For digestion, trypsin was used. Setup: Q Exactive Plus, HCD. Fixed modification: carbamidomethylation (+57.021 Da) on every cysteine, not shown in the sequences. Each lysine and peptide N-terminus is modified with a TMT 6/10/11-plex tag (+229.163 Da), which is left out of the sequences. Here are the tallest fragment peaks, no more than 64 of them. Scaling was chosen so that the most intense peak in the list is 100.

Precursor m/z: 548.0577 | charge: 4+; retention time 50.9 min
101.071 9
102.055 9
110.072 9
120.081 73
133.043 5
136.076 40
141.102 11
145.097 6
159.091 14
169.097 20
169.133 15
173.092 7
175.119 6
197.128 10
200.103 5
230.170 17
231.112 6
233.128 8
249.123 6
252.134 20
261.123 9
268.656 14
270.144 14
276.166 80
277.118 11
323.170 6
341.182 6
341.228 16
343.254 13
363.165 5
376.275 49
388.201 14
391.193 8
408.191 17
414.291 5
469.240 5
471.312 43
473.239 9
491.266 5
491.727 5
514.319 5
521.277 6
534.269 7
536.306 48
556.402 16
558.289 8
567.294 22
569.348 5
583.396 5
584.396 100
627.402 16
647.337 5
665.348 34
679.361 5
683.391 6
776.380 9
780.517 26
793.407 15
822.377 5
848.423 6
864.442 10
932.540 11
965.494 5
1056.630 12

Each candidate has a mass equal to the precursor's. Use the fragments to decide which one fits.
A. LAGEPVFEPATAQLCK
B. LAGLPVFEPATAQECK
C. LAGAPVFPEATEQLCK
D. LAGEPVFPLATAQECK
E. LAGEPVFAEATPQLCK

Choose B, LAGLPVFEPATAQECK. Totals of matched b and y ions: 6 for A, 14 for B, 6 for C, 10 for D and 6 for E.

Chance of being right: 99%
Ions assigned: immonium Q (101.071), immonium E (102.055), immonium F (120.081), immonium C(cam) (133.043), PA-CO internal (141.102), AT-CO internal (145.097), PA internal (169.097), PV-CO internal (169.133), AT internal (173.092), PV internal (197.128), AQ internal (200.103), whole tag (230.170), FE-CO internal (249.123), PAT-H2O internal (252.134), y2++ (268.656), PAT internal (270.144), FE internal (277.118), PATA internal (341.182), b1+ (343.254), y1+ (376.275), y4-H2O++ (388.201), b2+ (414.291), PATAQ internal (469.240), b3+ (471.312), PVFE internal (473.239), y2+ (536.306), a4+ (556.402), y8-H2O++ (558.289), y8++ (567.294), b4+ (584.396), y3-H2O+ (647.337), y3+ (665.348), y4-NH3+ (776.380), b6+ (780.517), y4+ (793.407), y5+ (864.442), y6+ (965.494), b8+ (1056.630)